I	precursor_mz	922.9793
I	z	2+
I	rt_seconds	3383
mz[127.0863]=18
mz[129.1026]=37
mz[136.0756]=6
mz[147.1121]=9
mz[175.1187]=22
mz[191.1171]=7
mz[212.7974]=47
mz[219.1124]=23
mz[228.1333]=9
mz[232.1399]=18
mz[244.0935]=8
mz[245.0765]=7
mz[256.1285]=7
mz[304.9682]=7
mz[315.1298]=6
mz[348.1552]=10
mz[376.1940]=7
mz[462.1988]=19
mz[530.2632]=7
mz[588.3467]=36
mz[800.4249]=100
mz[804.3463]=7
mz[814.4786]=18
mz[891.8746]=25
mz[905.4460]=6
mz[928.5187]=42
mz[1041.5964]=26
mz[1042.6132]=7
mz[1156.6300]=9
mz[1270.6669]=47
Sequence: FAENINDIKPDLVNSR
Certainty: 99%
Alternatives: -
Molecular formula: C80H129N23O27; Theoretical neutral mass: 1843.9428 Da; Intensity explained: 63%; Bond coverage: 11 of 15; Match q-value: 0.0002; Taxon: Dreissena polymorpha; Precursor neutral mass: 1843.944 Da
Fragment annotation: y1 = 175.1187; y3 = 376.1940; y5 = 588.3467; y7 = 800.4249; y8 = 928.5187; y9 = 1041.5964; y10 = 1156.6300; y11 = 1270.6669; b2 = 219.1124; b3 = 348.1552; b4 = 462.1988; b7 = 804.3463; a2 = 191.1171; int NI = 228.1333; int EN = 244.0935; int AEN = 315.1298

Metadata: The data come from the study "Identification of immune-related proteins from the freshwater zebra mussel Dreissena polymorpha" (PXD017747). Taxon: Dreissena polymorpha. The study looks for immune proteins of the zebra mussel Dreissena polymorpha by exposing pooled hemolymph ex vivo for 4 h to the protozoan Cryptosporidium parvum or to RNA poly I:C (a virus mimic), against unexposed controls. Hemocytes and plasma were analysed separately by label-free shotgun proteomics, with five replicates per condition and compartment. Peptides were generated by digestion with trypsin. The instrument was Q Exactive HF.